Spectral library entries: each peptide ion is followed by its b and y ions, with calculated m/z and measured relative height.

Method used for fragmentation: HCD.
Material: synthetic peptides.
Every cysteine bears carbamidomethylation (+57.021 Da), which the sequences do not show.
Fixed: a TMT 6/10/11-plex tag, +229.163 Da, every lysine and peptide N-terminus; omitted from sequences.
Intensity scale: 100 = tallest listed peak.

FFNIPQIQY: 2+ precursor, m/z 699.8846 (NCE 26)
182.081; 1 "y1"
310.140; 12 "y2"
377.239; 2 "b1"
423.224; 4 "y3"
524.307; 2 "b2"
638.350; 19 "b3"
648.335; 17 "y5"
751.434; 100 "b4"
848.487; 1 "b5"
976.545; 55 "b6"
1089.629; 33 "b7"
1217.688; 1 "b8"

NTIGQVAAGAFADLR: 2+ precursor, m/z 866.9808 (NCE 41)
175.119; 28 "y1"
288.203; 100 "y2"
344.213; 22 "b1"
403.230; 2 "y3"
445.261; 27 "b2"
474.267; 1 "y4"
558.345; 12 "b3"
615.366; 11 "b4"
621.336; 2 "y5"
692.373; 1 "y6"
743.425; 27 "b5"
749.394; 4 "y7"
820.431; 3 "y8"
842.493; 10 "b6"
891.468; 6 "y9"
913.530; 8 "b7"
984.568; 3 "b8"
990.537; 4 "y10"
1041.589; 4 "b9"
1112.626; 2 "b10"
1118.595; 2 "y11"
1175.617; 9 "y12"
1288.701; 3 "y13"
1389.749; 3 "y14"
1445.759; 1 "b13"

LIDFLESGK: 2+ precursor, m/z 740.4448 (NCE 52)
343.254; 100 "b1"
376.276; 11 "y1"
433.297; 11 "y2"
456.338; 17 "b2"
520.329; 11 "y3"
571.365; 75 "b3"
649.372; 5 "y4"
718.434; 8 "b4"
762.456; 2 "y5"
831.518; 2 "b5"

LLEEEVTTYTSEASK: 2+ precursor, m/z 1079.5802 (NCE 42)
343.254; 100 "b1"
376.276; 30 "y1"
456.338; 37 "b2"
463.308; 27 "y2"
534.345; 22 "y3"
585.381; 34 "b3"
663.387; 5 "y4"
714.424; 28 "b4"
750.419; 9 "y5"
843.466; 38 "b5"
851.467; 8 "y6"
942.535; 12 "b6"
1014.531; 4 "y7"
1043.582; 5 "b7"
1115.578; 2 "y8"
1144.630; 1 "b8"
1216.626; 3 "y9"